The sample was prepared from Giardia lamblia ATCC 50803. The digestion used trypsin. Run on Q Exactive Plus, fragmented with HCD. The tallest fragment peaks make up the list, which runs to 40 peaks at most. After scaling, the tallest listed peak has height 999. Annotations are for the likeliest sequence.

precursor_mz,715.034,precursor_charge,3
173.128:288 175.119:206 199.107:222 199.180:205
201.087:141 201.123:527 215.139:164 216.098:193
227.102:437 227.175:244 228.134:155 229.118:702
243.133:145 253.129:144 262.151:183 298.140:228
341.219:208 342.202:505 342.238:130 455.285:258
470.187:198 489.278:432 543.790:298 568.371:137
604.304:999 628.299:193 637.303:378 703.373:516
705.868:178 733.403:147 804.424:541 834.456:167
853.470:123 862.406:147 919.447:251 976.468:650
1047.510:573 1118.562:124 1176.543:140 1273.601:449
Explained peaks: 175.119 (y1); 262.151 (y2); 489.278 (y4); 604.304 (y5); 703.373 (y6); 804.424 (y7); 919.447 (y8); 976.468 (y9); 1047.510 (y10); 1176.543 (y11); 1273.601 (y12); 637.303 (y12++); 229.118 (b2); 342.202 (b3); 455.285 (b4); 568.371 (b5); 628.299 (y12-H2O++); 853.470 (b8-NH3); 201.123 (a2); 199.107 (internal-PE-CO); 199.180 (internal-LL-CO); 201.087 (internal-EA); 215.139 (internal-EL-CO); 216.098 (internal-NT); 227.102 (internal-PE); 227.175 (internal-LL); 228.134 (internal-LN); 243.133 (internal-EL); 298.140 (internal-PEA); 341.219 (internal-LLN); 470.187 (internal-PEAGD)
Rank 1: VELLLNTSPEAGDTVDNLSR (0.99)
Elemental formula: C90H151N25O35
Calculated mass: 2142.0804 Da
Matched intensity: 86%
Bond coverage: 15 of 19
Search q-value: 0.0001
Measured neutral mass: 2142.080 Da